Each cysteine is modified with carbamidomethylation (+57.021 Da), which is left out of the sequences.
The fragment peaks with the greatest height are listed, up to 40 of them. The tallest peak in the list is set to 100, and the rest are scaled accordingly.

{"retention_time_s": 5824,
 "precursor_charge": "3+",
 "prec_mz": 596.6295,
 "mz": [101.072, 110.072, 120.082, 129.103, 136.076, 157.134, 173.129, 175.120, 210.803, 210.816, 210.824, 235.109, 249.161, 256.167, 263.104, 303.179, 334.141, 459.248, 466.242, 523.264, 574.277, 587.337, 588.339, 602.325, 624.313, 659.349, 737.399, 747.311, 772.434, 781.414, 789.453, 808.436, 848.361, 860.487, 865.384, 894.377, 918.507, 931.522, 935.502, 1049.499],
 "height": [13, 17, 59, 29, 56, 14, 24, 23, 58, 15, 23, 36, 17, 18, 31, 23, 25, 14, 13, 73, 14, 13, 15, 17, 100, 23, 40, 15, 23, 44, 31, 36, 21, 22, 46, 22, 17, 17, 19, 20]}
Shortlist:
1) IHDHDEFLGAETYLK - low
Precursor neutral mass: 1786.867 Da
Identified fragments:
120.082  imm(F)
136.076  imm(Y)
781.414  y7
129.103  y1-H2O
894.377  b7
110.072  imm(H)
747.311  b6

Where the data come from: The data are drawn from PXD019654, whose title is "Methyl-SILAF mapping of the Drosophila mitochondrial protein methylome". The sample derives from Drosophila melanogaster. Digestion enzyme: trypsin. Frag. method: HCD.